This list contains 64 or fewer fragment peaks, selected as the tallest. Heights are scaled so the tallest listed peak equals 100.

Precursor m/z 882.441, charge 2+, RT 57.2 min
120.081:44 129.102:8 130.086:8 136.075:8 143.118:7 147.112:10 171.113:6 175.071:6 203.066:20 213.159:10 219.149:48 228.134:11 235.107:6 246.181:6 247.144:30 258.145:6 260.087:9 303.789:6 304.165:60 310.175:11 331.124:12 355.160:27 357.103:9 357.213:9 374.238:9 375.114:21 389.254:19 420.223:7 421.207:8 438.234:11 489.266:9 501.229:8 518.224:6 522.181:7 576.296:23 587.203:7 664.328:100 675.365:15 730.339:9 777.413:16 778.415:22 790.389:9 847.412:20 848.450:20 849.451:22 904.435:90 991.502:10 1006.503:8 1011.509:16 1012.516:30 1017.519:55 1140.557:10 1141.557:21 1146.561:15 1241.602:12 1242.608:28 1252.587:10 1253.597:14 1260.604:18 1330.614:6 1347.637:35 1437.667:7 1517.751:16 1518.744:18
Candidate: FVGLSNELGGDVSDQVK
Estimated confidence: very strong, 99%
Not ruled out: none close
PTMs: none; Monoisotopic mass: 1762.8737 Da; Bonds covered: 15 of 16; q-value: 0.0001; From protein: Adenylyl cyclase-associated protein (LOC116292297, A0A6P8HGA7); Location: 50-66; Neutral mass: 1762.867 Da; Stretches of unproven order: F1-V2
Assigned peaks:
120.081 44 imm(F)
129.102 8 y1-H2O
130.086 8 y1-NH3
136.075 8 none
143.118 7 int(GL-CO)
147.112 10 y1
171.113 6 int(GL)
175.071 6 none
203.066 20 none
213.159 10 none
219.149 48 a2
228.134 11 int(QV)
235.107 6 none
246.181 6 y2
247.144 30 b2
258.145 6 int(GLS)
260.087 9 none
303.789 6 none
304.165 60 b3
310.175 11 none
331.124 12 int(SNE)
355.160 27 none
357.103 9 none
357.213 9 y3-NH3
374.238 9 y3
375.114 21 none
389.254 19 none
420.223 7 none
421.207 8 none
438.234 11 none
489.266 9 y4
501.229 8 none
518.224 6 none
522.181 7 none
576.296 23 y5
587.203 7 none
664.328 100 none
675.365 15 y6
730.339 9 b7-NH3
777.413 16 none
778.415 22 none
790.389 9 y7
847.412 20 y8
848.450 20 none
849.451 22 none
904.435 90 y9
991.502 10 none
1006.503 8 none
1011.509 16 none
1012.516 30 none
1017.519 55 y10
1140.557 10 none
1141.557 21 none
1146.561 15 y11
1241.602 12 none
1242.608 28 none
1252.587 10 none
1253.597 14 none
1260.604 18 y12
1330.614 6 y13-NH3
1347.637 35 y13
1437.667 7 none
1517.751 16 y15
1518.744 18 y15 isotope
Probably mixed in: SDGDFTEYALPEQYK [z=2] - 203.066 b2, 260.087 b3, 310.175 y2, 375.114 b4, 438.234 y3, 522.181 b5, 664.328 y5, 777.413 y6, 848.450 y7, 1011.509 y8, 1140.557 y9, 1241.602 y10

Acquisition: Taxon: Actinia fragacea. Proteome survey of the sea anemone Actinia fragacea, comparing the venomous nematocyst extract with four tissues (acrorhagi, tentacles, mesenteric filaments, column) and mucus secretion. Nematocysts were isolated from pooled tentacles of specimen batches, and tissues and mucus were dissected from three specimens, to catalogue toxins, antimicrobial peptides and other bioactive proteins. Experimental condition: material: nematocysts; extract: SDT buffer protein extract, trypsin digest. Digest: trypsin. Instrument for these spectra: Q Exactive HF.